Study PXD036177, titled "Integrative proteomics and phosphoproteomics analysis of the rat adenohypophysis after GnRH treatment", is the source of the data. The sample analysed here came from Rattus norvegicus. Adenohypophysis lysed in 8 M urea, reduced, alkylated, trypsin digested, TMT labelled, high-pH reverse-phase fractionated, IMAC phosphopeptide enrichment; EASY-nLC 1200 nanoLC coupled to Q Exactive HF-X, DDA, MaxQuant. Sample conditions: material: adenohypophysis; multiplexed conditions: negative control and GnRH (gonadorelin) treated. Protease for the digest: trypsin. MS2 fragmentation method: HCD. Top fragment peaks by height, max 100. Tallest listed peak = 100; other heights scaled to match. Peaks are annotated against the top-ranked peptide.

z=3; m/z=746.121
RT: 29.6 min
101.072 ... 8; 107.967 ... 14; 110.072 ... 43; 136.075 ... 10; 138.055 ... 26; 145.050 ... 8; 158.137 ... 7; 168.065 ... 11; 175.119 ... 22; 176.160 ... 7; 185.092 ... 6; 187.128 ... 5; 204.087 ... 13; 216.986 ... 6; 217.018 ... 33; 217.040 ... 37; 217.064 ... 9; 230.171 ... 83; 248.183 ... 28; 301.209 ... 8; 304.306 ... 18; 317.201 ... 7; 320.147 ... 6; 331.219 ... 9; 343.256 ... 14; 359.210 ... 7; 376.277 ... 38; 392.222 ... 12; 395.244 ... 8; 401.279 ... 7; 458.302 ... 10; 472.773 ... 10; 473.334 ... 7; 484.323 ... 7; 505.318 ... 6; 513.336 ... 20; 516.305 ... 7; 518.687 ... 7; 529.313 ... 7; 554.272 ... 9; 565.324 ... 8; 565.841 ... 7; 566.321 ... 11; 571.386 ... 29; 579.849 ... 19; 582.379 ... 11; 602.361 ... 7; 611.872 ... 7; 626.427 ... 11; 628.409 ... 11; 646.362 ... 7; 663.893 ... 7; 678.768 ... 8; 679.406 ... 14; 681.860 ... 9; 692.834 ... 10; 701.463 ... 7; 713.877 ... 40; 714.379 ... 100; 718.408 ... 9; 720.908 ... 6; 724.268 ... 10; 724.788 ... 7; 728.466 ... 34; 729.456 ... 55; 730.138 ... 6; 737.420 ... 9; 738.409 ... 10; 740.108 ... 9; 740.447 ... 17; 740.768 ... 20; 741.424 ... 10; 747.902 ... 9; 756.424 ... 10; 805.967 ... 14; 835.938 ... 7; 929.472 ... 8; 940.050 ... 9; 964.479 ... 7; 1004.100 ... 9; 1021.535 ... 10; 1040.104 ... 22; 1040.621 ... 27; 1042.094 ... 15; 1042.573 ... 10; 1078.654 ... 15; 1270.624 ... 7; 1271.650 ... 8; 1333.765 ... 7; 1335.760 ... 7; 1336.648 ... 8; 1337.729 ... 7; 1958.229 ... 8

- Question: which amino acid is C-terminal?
  Residue: lysine (K).

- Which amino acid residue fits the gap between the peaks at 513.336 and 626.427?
  Taking the difference yields 113.091, in agreement with leucine or isoleucine (L/I), residue mass 113.084.

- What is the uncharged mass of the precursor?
  Take the m/z, subtract 1.00728, multiply what remains by 3, and you get 2235.341 Da.

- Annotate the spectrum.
  376.28 = y1, 513.34 = y2, 626.43 = y3, 1078.65 = y8, 359.21 = b1, 579.85 = b7(2+), 663.89 = b9(2+), 720.91 = b10(2+), 756.42 = b11(2+), 805.97 = b12(2+), 331.22 = a1, 740.11 = p-H2O(3+), 740.45 = p-NH3(3+), 110.07 = immonium H, 230.17 = intact tag

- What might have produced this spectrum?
  #1 [TMT6plex]-ESLAGNK[TMT6plex]PANAVLHK[TMT6plex] | 99%

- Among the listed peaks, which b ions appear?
  b1, b7, b9, b10, b11 and b12.

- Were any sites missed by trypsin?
  It has none.

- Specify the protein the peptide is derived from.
  Chromodomain-helicase-DNA-binding protein 5 (Chd5, D3ZD32), residues 1839 to 1853; number of other genes with the same peptide: 4.

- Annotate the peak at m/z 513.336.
  That's y2 at m/z 513.336, in other words the last 2 residues (HK), charge 1+.